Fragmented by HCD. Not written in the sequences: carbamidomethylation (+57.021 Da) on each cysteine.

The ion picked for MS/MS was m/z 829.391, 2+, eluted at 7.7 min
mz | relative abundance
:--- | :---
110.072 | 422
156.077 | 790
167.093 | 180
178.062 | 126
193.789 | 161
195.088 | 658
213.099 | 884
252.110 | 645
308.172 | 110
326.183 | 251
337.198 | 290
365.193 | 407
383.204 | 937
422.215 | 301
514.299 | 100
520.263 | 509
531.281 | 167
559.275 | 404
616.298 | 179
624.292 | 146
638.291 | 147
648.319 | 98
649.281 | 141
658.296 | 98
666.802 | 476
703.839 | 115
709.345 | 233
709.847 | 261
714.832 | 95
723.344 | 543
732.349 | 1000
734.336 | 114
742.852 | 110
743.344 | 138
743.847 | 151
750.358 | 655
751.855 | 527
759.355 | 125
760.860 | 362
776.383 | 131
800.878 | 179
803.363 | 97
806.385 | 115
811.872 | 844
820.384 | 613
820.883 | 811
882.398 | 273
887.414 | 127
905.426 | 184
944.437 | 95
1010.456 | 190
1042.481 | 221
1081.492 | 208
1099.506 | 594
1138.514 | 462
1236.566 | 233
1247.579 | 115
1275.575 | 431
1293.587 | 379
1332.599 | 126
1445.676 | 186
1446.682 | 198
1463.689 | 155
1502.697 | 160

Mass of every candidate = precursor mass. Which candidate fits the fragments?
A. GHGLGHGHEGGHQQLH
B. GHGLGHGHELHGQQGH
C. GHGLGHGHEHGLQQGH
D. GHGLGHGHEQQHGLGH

D, i.e. GHGLGHGHEQQHGLGH.

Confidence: 99%
Peak assignments: 110.072: immonium H | 156.077: y1 | 167.093: a2 | 195.088: b2 | 213.099: y2 | 252.110: b3 | 308.172: y3-H2O | 326.183: y3 | 337.198: a4 | 365.193: b4 | 383.204: y4 | 422.215: b5 | 520.263: y5 | 531.281: a6 | 559.275: b6 | 616.298: b7 | 638.291: b12++ | 648.319: y6 | 666.802: b13++ | 703.839: y13++ | 714.832: b14-NH3++ | 723.344: b14++ | 732.349: y14++ | 742.852: b15-H2O++ | 743.344: b15-NH3++ | 743.847: b15-NH3++ isotope | 751.855: b15++ | 759.355: y7-NH3 | 776.383: y7 | 800.878: y15++ | 820.384: prec-H2O++ | 820.883: prec-NH3++ | 882.398: b9 | 887.414: y8-H2O | 905.426: y8 | 1010.456: b10 | 1042.481: y9 | 1081.492: y10-H2O | 1099.506: y10 | 1138.514: b11 | 1236.566: y11 | 1247.579: a12 | 1275.575: b12 | 1293.587: y12 | 1332.599: b13 | 1445.676: b14 | 1446.682: b14 isotope | 1463.689: y14 | 1502.697: b15